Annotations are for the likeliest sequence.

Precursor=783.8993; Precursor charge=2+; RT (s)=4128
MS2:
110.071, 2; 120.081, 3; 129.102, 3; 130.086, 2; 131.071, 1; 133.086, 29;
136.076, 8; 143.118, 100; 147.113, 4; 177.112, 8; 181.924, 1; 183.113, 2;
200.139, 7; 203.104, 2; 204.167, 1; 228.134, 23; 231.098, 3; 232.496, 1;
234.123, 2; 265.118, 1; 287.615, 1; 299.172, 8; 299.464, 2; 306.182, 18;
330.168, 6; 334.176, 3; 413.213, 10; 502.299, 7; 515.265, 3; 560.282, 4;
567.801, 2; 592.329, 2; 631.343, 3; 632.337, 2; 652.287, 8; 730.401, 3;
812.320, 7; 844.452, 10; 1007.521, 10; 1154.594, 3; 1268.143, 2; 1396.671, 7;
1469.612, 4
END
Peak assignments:
147.11  y1 +K
502.30  y4 +NQI
631.34  y5 +E
730.40  y6 +V
844.45  y7 +N
1007.52  y8 +Y
1154.59  y9 +F
1396.67  y12 +GAN
228.13  b2 +(cam)-IG
299.17  b3 +A
413.21  b4 +N
560.28  b5 +F
129.10  y1-H2O
130.09  y1-NH3
143.12  a1
200.14  a2
120.08  Imm-F
136.08  Imm-Y
Assignment: (cam)-IGANFYNVENQIK
Confidence: 0.85
Molecular formula: C70H107N19O22 | Mass error: +0.2 ppm | Share of listed intensity explained: 65% | Backbone bonds with an ion: 10 of 12 | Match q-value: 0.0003 | Protein match: Elongation factor G (fusA, P56002) | Organism: Helicobacter pylori | Measured neutral mass: 1565.784 Da | Order not shown by the fragments: N10-I12

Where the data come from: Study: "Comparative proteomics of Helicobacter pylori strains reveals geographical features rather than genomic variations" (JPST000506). Experimental condition: organism: Helicobacter pylori. The proteins had been digested by trypsin.